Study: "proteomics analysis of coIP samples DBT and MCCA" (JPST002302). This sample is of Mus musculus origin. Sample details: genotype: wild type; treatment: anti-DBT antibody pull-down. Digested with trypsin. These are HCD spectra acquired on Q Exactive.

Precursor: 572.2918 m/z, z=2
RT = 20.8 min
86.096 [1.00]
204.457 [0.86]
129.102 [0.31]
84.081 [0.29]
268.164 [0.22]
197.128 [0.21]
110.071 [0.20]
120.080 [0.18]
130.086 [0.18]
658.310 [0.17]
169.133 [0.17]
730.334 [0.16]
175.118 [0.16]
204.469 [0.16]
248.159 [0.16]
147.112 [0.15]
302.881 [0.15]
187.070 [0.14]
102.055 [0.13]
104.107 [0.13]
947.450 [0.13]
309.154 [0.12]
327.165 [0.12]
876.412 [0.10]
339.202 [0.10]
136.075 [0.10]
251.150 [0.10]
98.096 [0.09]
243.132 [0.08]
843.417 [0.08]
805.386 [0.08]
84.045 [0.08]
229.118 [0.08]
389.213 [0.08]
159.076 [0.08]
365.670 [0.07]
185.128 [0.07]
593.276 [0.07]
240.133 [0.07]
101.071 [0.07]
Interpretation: [+26.0157]-VAAAFPGDVDR - 85%
Modifications: an acetaldehyde adduct on the N-terminus; Intensity explained: 24%; Backbone bonds with an ion: 6 of 10; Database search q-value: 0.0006; Stretches of unproven order: V1-A2, P6-D8, V9-D10
Interpreted peaks: 175.118 [y1], 389.213 [y3], 658.310 [y6], 805.386 [y7], 876.412 [y8], 947.450 [y9], 197.128 [b2], 268.164 [b3], 339.202 [b4], 98.096 [a1], 169.133 [a2], 120.080 [immonium F]